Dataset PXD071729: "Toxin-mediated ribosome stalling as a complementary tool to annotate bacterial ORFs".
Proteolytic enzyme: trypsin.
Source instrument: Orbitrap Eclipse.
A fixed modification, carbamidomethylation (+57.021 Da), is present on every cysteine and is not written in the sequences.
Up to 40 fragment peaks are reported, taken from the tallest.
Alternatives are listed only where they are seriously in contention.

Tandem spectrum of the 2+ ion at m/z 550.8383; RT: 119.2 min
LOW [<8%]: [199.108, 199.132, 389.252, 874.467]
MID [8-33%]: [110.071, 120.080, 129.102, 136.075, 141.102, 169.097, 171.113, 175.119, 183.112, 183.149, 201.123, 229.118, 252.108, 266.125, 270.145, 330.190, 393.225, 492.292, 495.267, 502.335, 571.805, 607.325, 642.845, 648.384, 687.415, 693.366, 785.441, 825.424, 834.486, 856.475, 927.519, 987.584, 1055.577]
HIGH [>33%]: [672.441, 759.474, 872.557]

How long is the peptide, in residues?
Peptide length = 10 residues.

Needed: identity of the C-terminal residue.
R = arginine.

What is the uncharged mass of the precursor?
From (m/z − 1.00728) × 2 we get 1099.662 Da.

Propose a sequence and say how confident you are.
1. LDISGILITR: 0.99

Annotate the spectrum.
175.119: y1
389.252: y3
502.335: y4
672.441: y6
759.474: y7
872.557: y8
987.584: y9
229.118: b2
201.123: a2
171.113: internal-GI

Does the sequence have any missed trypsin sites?
There are none.

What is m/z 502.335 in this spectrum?
The peak at m/z 502.335 is assigned to y4, which represents the last 4 residues (LITR), charge 1+.